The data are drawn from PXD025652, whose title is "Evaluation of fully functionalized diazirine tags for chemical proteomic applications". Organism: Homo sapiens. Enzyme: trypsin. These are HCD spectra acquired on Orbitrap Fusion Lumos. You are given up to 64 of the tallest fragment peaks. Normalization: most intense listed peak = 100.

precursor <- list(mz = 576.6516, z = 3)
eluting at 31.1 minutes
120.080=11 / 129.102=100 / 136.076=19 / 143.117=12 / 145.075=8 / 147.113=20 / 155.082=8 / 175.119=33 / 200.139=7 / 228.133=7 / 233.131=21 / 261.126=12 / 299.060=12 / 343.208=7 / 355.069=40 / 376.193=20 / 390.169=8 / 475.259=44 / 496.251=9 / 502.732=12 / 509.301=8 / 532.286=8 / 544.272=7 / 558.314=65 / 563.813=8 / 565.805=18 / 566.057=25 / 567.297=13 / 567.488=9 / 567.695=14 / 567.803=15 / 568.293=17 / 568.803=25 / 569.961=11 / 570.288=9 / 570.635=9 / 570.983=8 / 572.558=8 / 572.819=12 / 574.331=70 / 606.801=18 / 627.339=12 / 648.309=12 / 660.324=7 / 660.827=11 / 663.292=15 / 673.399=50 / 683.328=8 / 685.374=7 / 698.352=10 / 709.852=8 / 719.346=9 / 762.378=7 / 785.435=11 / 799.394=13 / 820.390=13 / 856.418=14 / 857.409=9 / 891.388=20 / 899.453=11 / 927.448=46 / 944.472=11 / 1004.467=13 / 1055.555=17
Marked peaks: [(175.119, "y1 +R"), (376.193, "y4 +SGG"), (475.259, "y5 +V"), (574.331, "y6 +V"), (673.399, "y7 +V"), (509.301, "y15^3"), (698.352, "b6"), (799.394, "b7 +T"), (856.418, "b8 +G"), (927.448, "b9 +A"), (1055.555, "b10 +K"), (627.339, "b12^2 +VV"), (568.803, "b11-H2O^2"), (899.453, "a9"), (570.983, "p-NH3^3")]
First choice: SDRPELTGAKVVVSGGR
Posterior probability: 0.99
PTMs: none
Error: +0.2 ppm
Bond coverage: 10 of 16
Source protein: Electron transfer flavoprotein subunit alpha, mitochondrial (ETFA, P13804)
Location: 207-223